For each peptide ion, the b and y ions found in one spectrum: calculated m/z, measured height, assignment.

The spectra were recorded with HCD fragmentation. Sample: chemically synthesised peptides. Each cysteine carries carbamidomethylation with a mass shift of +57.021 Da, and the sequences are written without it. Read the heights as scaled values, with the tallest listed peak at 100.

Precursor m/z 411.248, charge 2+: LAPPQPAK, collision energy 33
BEGIN PEAKS
- 147.113 | 24.00 = y1;
- 185.128 | 18.99 = b2;
- 218.150 | 5.00 = y2;
- 270.661 | 21.00 = y5++;
- 315.203 | 66.99 = y3;
- 319.187 | 100.00 = y6++;
- 443.261 | 3.00 = y4;
- 540.314 | 66.99 = y5;
- 637.367 | 85.99 = y6;
- 708.404 | 4.00 = y7
END PEAKS

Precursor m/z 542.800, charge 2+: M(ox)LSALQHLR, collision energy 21
BEGIN PEAKS
- 175.119 | 22.00 = y1;
- 261.127 | 49.00 = b2;
- 288.203 | 13.00 = y2;
- 348.159 | 13.00 = b3;
- 412.741 | 18.99 = y7++;
- 419.196 | 11.00 = b4;
- 425.262 | 14.00 = y3;
- 532.280 | 8.00 = b5;
- 553.320 | 31.01 = y4;
- 660.339 | 6.00 = b6;
- 666.405 | 22.00 = y5;
- 737.442 | 31.01 = y6;
- 824.474 | 100.00 = y7;
- 910.482 | 7.00 = b8
END PEAKS

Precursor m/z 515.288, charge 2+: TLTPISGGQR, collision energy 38
BEGIN PEAKS
- 175.119 | 24.00 = y1;
- 215.139 | 54.00 = b2;
- 316.187 | 6.00 = b3;
- 357.698 | 15.00 = y7++;
- 408.222 | 3.00 = y8++;
- 417.220 | 15.00 = y4;
- 504.252 | 62.01 = y5;
- 617.337 | 24.00 = y6;
- 714.389 | 100.00 = y7;
- 727.398 | 2.00 = b8;
- 815.437 | 26.00 = y8
END PEAKS

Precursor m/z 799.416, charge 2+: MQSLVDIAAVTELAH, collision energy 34
BEGIN PEAKS
- 156.077 | 91.02 = y1;
- 227.114 | 40.99 = y2;
- 260.106 | 100.00 = b2;
- 340.198 | 28.00 = y3;
- 347.138 | 74.02 = b3;
- 460.222 | 11.00 = b4;
- 469.241 | 16.00 = y4;
- 559.291 | 5.00 = b5;
- 570.288 | 40.99 = y5;
- 669.357 | 17.00 = y6;
- 674.318 | 5.00 = b6;
- 740.394 | 33.01 = y7;
- 811.431 | 42.99 = y8;
- 924.515 | 18.01 = y9;
- 1039.542 | 40.99 = y10;
- 1138.610 | 23.00 = y11;
- 1251.694 | 6.00 = y12;
- 1338.726 | 21.00 = y13
END PEAKS

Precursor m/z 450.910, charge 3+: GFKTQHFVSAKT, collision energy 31
BEGIN PEAKS
- 120.066 | 100.00 = y1;
- 205.097 | 14.00 = b2;
- 248.160 | 28.00 = y2;
- 319.198 | 9.00 = y3;
- 326.687 | 2.00 = y6++;
- 333.192 | 3.00 = b3;
- 350.182 | 40.99 = b6++;
- 395.216 | 7.00 = y7++;
- 406.230 | 37.99 = y4;
- 423.716 | 27.00 = b7++;
- 434.240 | 5.00 = b4;
- 459.246 | 15.00 = y8++;
- 473.251 | 10.00 = b8++;
- 505.298 | 33.01 = y5;
- 509.769 | 22.00 = y9++;
- 516.767 | 16.00 = b9++;
- 552.285 | 10.00 = b10++;
- 562.298 | 15.00 = b5;
- 573.817 | 34.01 = y10++;
- 616.333 | 7.00 = b11++;
- 652.366 | 21.00 = y6;
- 699.357 | 37.01 = b6;
- 789.425 | 16.00 = y7;
- 846.426 | 8.00 = b7;
- 917.484 | 6.00 = y8;
- 945.494 | 6.00 = b8;
- 1103.563 | 6.00 = b10
END PEAKS

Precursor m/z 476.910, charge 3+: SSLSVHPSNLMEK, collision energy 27
BEGIN PEAKS
- 147.113 | 7.00 = y1;
- 175.071 | 26.00 = b2;
- 276.155 | 6.00 = y2;
- 288.155 | 2.00 = b3;
- 306.161 | 6.00 = b6++;
- 407.196 | 4.00 = y3;
- 409.707 | 12.00 = y7++;
- 478.237 | 39.99 = y8++;
- 520.280 | 1.00 = y4;
- 527.771 | 7.00 = y9++;
- 571.287 | 64.01 = y10++;
- 627.829 | 100.00 = y11++;
- 634.323 | 1.00 = y5;
- 671.345 | 36.01 = y12++;
- 721.355 | 4.00 = y6;
- 818.408 | 71.00 = y7;
- 955.467 | 9.00 = y8;
- 1054.535 | 1.00 = y9
END PEAKS

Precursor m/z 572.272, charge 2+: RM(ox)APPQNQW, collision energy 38
BEGIN PEAKS
- 205.097 | 23.00 = y1;
- 236.620 | 28.00 = b4++;
- 285.147 | 11.00 = b5++;
- 304.144 | 11.00 = b2;
- 333.156 | 3.00 = y2;
- 349.176 | 5.00 = b6++;
- 375.181 | 100.00 = b3;
- 406.198 | 6.00 = b7++;
- 470.227 | 7.00 = b8++;
- 472.234 | 25.00 = b4;
- 672.310 | 4.00 = y5;
- 697.345 | 54.00 = b6;
- 769.363 | 11.00 = y6;
- 811.388 | 20.00 = b7;
- 939.447 | 11.00 = b8
END PEAKS